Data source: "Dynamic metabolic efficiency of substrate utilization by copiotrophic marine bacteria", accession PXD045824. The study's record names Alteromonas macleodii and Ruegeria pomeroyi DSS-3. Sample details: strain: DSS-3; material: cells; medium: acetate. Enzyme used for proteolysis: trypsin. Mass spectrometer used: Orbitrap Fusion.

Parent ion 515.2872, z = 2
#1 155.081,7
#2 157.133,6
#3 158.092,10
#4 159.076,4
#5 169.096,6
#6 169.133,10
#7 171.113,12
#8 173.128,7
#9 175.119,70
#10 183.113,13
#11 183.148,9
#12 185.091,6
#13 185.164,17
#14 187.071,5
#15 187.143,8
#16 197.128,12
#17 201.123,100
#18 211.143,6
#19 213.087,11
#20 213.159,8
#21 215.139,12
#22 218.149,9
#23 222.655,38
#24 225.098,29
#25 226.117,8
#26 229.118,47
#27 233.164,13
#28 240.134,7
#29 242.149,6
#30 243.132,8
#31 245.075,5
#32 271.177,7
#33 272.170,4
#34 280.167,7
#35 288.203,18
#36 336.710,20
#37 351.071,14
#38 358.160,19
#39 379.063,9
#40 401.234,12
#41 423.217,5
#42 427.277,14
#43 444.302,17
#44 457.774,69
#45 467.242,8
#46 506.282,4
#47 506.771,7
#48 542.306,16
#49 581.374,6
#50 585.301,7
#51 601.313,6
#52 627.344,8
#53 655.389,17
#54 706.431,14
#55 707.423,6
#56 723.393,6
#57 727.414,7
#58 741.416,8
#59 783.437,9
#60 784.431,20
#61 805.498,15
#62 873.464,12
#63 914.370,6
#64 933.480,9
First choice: DLELDLRR
Estimated probability: 0.99
Other contenders: -
Modifications: none | Chemical formula: C43H76N14O15 | Monoisotopic mass: 1028.5615 Da | Matched intensity: 52% | Bond coverage: 6 of 7 | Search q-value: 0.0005 | Species: Ruegeria pomeroyi | Precursor neutral mass: 1028.560 Da
Ion assignments: [(158.09, "y1-NH3"), (175.12, "y1"), (201.12, "a2"), (215.14, "LE-CO internal"), (229.12, "b2"), (243.13, "LE internal"), (280.17, "y4++"), (336.71, "y5++"), (358.16, "b3"), (401.23, "y6++"), (427.28, "y3-NH3"), (444.30, "y3"), (457.77, "y7++"), (506.28, "prec-H2O++"), (506.77, "prec-NH3++"), (542.31, "y4-NH3"), (655.39, "y5-NH3"), (783.44, "y6-H2O"), (784.43, "y6-NH3")]